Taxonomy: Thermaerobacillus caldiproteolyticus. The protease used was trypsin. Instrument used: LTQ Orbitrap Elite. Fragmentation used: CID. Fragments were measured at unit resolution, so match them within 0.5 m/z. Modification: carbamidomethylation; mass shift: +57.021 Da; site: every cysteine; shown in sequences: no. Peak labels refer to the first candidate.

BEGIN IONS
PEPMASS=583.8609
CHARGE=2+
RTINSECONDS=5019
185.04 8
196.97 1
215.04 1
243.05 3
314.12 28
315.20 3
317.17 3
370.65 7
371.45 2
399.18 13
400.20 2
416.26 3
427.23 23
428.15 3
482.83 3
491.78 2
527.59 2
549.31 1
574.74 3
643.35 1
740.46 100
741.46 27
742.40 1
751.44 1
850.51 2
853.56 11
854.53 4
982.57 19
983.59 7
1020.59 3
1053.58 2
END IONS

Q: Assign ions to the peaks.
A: y3 = 317.17; y4 = 416.26; y7 = 740.46; y7++ = 370.65; y8 = 853.56; y9 = 982.57; b2 = 185.04; b3 = 314.12; b4 = 427.23; b7 = 751.44; b8 = 850.51; b10 = 1020.59; y9-H2O++ = 482.83; a4 or y4-NH3 = 399.18; precursor-H2O++ = 574.74; b4 iso1 = 428.15; y7 iso1 = 741.46; y8 iso1 = 854.53; y9 iso1 = 983.59

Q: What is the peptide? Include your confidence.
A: LAEIPNIVAVK
Estimated confidence: almost certain

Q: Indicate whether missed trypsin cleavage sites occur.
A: No site was missed.